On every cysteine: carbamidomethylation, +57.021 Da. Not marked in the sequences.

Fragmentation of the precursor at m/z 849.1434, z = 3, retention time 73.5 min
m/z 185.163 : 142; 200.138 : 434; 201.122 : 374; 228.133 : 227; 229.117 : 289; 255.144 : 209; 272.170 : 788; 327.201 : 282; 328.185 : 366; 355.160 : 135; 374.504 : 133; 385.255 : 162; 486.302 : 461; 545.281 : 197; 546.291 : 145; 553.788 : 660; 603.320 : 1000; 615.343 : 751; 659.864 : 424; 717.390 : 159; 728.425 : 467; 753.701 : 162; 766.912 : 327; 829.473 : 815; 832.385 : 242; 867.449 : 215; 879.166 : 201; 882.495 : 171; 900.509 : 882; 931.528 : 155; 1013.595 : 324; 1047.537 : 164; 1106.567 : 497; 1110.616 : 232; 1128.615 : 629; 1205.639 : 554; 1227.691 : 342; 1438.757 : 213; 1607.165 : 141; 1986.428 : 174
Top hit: NLVGAFHQPAAVLVDLATLETLPR (firm)
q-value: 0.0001
Protein match: 3-dehydroquinate synthase (aroB, I7G891)
Residues: 151-174
Precursor neutral mass: 2544.408 Da
Order not shown by the fragments: N1-L2, G4-Q8, P9-A11, P23-R24
Annotated peaks: 200.138 -> a(2), 201.122 -> internal-DL-CO, 228.133 -> b(2), 229.117 -> internal-DL, 255.144 -> y(2)-NH3, 272.170 -> y(2), 327.201 -> b(3), 328.185 -> internal-LVD, 385.255 -> y(3), 486.302 -> y(4), 545.281 -> b(11)-NH3^2, 553.788 -> b(11)^2, 603.320 -> b(12)^2, 615.343 -> y(5), 659.864 -> b(13)^2, 728.425 -> y(6), 766.912 -> b(15)^2, 829.473 -> y(7), 867.449 -> b(8), 882.495 -> y(8)-H2O, 900.509 -> y(8), 1013.595 -> y(9), 1106.567 -> b(11), 1110.616 -> y(10)-H2O, 1128.615 -> y(10), 1205.639 -> b(12), 1227.691 -> y(11)

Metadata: This one is from Mycolicibacterium smegmatis. Sample details: material: cells; genotype: ApeB-FLAG; treatment: anhydrotetracycline induction; dose: 10 ng/mL anhydrotetracycline; time: stationary phase (24 h); medium: Middlebrook 7H9 with 0.2% glycerol and 0.05% Tween 80; extract: anti-FLAG immunoprecipitation eluate. Peptides were produced with trypsin as the protease. Recorded with HCD fragmentation (instrument: Orbitrap Fusion Lumos).